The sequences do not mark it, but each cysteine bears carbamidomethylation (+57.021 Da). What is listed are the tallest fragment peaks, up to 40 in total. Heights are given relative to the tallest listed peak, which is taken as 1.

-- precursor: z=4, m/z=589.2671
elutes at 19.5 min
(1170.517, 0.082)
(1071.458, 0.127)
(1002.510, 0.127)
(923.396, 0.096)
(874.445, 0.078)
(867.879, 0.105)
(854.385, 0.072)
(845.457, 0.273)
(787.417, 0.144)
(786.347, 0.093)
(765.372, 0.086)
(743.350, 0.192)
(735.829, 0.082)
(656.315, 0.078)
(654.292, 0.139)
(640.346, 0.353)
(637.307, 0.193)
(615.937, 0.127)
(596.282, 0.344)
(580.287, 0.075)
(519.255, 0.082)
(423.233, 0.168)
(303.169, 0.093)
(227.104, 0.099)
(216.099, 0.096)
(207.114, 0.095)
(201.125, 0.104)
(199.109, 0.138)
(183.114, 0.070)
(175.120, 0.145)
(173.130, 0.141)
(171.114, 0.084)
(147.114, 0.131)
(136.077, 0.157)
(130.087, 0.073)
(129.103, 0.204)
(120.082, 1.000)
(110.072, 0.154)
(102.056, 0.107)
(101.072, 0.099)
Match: none found

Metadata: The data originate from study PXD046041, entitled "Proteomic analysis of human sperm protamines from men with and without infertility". Sampled organism(s): Homo sapiens. The sample: material: sperm; extract: acid-extracted protamines, gel bands of protamine 1 and 2. Enzyme: trypsin. MS instrument: Orbitrap Fusion Lumos.